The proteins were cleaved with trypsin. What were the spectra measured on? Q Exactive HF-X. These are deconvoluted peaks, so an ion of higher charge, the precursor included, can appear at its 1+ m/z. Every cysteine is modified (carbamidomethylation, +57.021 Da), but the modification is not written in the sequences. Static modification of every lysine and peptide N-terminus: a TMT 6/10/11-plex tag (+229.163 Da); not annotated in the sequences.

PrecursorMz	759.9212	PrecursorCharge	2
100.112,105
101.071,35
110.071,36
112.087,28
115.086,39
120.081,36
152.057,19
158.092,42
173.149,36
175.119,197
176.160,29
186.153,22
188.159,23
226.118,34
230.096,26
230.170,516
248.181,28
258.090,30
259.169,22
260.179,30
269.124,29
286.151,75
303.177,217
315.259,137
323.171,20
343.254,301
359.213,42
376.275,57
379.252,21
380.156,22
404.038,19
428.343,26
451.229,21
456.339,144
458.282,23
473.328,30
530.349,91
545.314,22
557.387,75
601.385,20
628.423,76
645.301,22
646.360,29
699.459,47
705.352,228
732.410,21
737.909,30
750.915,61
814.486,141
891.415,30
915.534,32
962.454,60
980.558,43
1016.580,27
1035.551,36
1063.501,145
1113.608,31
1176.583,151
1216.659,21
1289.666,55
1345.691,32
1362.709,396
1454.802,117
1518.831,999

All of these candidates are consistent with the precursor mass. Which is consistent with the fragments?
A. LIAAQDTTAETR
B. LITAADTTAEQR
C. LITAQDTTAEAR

Answer: B

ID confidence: 0.99
Marked peaks: immonium Q (101.071); immonium R-NH3 (112.087); y1-NH3 (158.092); y1 (175.119); cleaved tag (230.170); y2-NH3 (286.151); y2 (303.177); a1 (315.259); b1 (343.254); a2 (428.343); b2 (456.339); b3 (557.387); b4 (628.423); b5 (699.459); y6 (705.352); p-H2O^2 (750.915); b6 (814.486); y8 (891.415); b7 (915.534); y9 (962.454); b8 (1016.580); y10 (1063.501); y11 (1176.583); b10 (1216.659); p (1518.831)